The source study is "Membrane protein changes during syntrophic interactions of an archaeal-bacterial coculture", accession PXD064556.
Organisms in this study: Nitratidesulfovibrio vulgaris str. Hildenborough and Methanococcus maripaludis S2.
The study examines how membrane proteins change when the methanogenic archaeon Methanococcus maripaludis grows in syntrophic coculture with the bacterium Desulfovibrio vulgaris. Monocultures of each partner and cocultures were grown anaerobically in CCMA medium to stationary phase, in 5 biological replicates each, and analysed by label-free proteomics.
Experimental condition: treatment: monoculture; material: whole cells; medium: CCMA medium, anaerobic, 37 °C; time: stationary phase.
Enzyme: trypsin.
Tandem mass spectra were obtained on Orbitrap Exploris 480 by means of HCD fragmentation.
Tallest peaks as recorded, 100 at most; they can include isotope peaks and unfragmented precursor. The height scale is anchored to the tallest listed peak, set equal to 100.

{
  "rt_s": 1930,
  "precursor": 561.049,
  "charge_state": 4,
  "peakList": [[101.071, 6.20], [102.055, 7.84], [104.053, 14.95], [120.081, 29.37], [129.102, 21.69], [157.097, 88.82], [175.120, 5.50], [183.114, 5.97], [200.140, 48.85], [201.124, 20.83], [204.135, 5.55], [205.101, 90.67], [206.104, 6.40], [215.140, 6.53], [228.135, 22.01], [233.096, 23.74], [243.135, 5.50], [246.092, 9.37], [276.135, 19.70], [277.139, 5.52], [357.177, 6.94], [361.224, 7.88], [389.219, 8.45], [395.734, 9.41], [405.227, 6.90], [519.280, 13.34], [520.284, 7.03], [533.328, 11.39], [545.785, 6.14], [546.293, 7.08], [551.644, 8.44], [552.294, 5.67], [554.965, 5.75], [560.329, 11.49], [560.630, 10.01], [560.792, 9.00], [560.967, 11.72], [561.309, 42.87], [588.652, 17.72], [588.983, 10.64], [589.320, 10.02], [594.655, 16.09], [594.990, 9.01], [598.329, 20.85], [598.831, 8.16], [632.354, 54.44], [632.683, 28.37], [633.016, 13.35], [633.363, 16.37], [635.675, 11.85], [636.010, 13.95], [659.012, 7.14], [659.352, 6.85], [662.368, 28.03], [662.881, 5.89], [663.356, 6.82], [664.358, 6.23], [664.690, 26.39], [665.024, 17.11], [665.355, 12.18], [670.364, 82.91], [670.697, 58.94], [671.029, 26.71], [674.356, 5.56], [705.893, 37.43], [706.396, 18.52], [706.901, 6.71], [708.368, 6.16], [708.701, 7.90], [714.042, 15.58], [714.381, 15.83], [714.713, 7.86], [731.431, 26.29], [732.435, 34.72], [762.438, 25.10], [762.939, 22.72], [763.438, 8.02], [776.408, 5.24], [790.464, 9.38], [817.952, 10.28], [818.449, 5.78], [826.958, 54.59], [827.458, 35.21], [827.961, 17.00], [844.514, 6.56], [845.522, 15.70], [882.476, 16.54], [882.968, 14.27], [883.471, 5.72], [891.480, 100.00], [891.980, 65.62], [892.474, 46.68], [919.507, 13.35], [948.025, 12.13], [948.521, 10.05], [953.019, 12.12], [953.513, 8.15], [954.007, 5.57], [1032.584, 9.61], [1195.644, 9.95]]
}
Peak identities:
y1: 175.12
y3: 405.23
y4: 533.33
y5: 662.37
y6: 790.46
y6++: 395.73
y7: 919.51
y8: 1032.58
y9: 1195.64
y9++: 598.33
y11++: 705.89
y12++: 762.44
y13++: 826.96
y13+++: 551.64
y14++: 891.48
y14+++: 594.66
y15++: 948.03
y15+++: 632.35
y16+++: 670.36
y17+++: 714.04
b2: 233.10
y13-H2O++: 817.95
y14-H2O++: 882.48
a2: 205.10
internal LS-H2O: 183.11
internal NL-CO: 200.14
internal LS: 201.12
internal LE-CO: 215.14
internal NL: 228.14
internal LE: 243.14
internal MN: 246.09
internal NLE: 357.18
Imm-E: 102.06
Imm-M: 104.05
a2 iso1: 206.10
y14+++ iso1: 594.99
y9++ iso1: 598.83
y15+++ iso1: 632.68
y15+++ iso2: 633.02
y16+++ iso1: 670.70
y16+++ iso2: 671.03
y11++ iso1: 706.40
y11++ iso2: 706.90
y17+++ iso1: 714.38
y17+++ iso2: 714.71
y12++ iso1: 762.94
y12++ iso2: 763.44
y13-H2O++ iso1: 818.45
y13++ iso1: 827.46
y13++ iso2: 827.96
y14++ iso1: 891.98
y14++ iso2: 892.47
y15++ iso1: 948.52
Leading candidate: TMNLEELSKYIEKEKVMR
P(correct): 99%
Formula: C97H165N25O31S2
Intensity explained: 66%
Cleavages seen: 15 of 17
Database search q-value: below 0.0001
Protein match: Phenylalanine--tRNA ligase alpha subunit (pheS, Q6LX56)
Residues: 21-38
Measured neutral mass: 2240.167 Da
Residues the ladder does not order: S8-K9, V16-M17